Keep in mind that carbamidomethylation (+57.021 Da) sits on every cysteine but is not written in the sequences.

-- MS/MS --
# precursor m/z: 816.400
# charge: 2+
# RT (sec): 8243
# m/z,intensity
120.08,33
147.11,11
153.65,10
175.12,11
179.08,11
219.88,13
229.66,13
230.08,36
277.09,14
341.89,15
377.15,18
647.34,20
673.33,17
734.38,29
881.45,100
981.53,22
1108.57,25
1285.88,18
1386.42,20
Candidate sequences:
#1 DNFFQVFSPVFER [99%]
PTMs: none | Matched intensity: 58% | Backbone bonds with an ion: 6 of 12 | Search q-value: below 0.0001 | Species: Mus musculus | Precursor neutral mass: 1630.785 Da
Explained peaks:
175.12 y(1)
734.38 y(6)
881.45 y(7)
1108.57 y(9)
230.08 b(2)
377.15 b(3)
120.08 imm(F)

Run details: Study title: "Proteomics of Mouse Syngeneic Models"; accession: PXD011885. The sample under study is from Mus musculus. Experimental condition: strain: EL4; tumor type: T cell lymphoma; extract: membrane-enriched fraction. The sample was digested using trypsin. Instrument used: Q Exactive. Fragmentation used: HCD.